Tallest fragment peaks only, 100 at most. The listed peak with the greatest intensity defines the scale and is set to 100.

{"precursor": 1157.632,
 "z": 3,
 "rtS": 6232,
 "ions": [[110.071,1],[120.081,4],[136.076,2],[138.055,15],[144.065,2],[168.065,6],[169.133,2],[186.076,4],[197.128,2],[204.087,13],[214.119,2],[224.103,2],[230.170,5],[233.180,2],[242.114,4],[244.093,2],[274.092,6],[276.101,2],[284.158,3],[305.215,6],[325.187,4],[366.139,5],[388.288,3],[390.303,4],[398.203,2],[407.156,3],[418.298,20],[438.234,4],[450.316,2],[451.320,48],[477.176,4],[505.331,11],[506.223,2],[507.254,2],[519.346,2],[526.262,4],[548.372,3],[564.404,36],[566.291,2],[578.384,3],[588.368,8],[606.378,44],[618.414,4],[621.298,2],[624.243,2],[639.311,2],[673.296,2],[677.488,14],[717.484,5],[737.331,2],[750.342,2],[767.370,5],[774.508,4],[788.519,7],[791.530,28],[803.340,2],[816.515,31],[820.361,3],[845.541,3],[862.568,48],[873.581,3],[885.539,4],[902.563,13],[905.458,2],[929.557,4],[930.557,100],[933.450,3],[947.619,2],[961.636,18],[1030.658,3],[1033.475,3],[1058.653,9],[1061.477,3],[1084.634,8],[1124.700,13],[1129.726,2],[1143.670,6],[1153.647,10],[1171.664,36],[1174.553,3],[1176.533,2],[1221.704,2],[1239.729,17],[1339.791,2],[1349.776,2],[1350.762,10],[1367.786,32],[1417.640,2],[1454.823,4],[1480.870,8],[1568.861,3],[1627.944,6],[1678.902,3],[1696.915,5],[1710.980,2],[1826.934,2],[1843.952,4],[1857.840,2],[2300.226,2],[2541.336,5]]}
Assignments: 451.320 = y1, 564.404 = y2, 677.488 = y3, 791.530 = y4, 862.568 = y5, 961.636 = y6, 1124.700 = y7, 1239.729 = y8, 1480.870 = y10, 1627.944 = y11, 2300.226 = y17, 2541.336 = y20, 418.298 = b1, 505.331 = b2, 606.378 = b3, 816.515 = b5, 930.557 = b6, 1084.634 = b8, 1171.664 = b9, 1367.786 = b11, 1454.823 = b12, 1568.861 = b13, 1696.915 = b14, 1843.952 = b15, 774.508 = y4-NH3, 845.541 = y5-NH3, 1710.980 = y12-CH4SO, 588.368 = b3-H2O, 1153.647 = b9-H2O, 1349.776 = b11-H2O, 1350.762 = b11-NH3, 1678.902 = b14-H2O, 1826.934 = b15-NH3, 390.303 = a1, 578.384 = a3, 788.519 = a5, 902.563 = a6, 1143.670 = a9, 1339.791 = a11, 169.133 = int PV-CO, 197.128 = int PV, 224.103 = int PGS-H2O, 242.114 = int PGS, 244.093 = int QD, 276.101 = int QM[Oxidation], 284.158 = int SPV, 325.187 = int PLN, 398.203 = int PVSN, 407.156 = int QDY, 438.234 = int PGSPV, 477.176 = int SNQM[Oxidation], 506.223 = int QDYV, 526.262 = int PVSNQ, 566.291 = int PLNPGS, 673.296 = int PVSNQM[Oxidation], 120.081 = F immonium, 136.076 = Y immonium, 305.215 = tag ion
Possible peptides:
  [TMTpro]-ISTPLNPGSPVSNQM[Oxidation]FIQDYVANLLK[TMTpro], probability 99%
Mods: a TMTpro tag on the N-terminus, oxidation on M15 and a TMTpro tag on K26; Calculated mass: 3469.8776 Da; Matched intensity: 82%; Bond coverage: 21 of 25; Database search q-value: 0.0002; Stretches of unproven order: P4-L5, P7-G8, P10-V11, I17-Q18

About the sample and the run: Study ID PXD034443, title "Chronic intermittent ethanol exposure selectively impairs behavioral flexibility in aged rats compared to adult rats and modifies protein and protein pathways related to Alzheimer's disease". In terms of species, the sample is from Rattus norvegicus. Sample details: material: hippocampus; time: young adult (8 weeks old at start); tmt mix: ethanol gavage and water gavage rats; fraction: 16. The peptides result from digestion with trypsin. What were the spectra measured on? Q Exactive HF.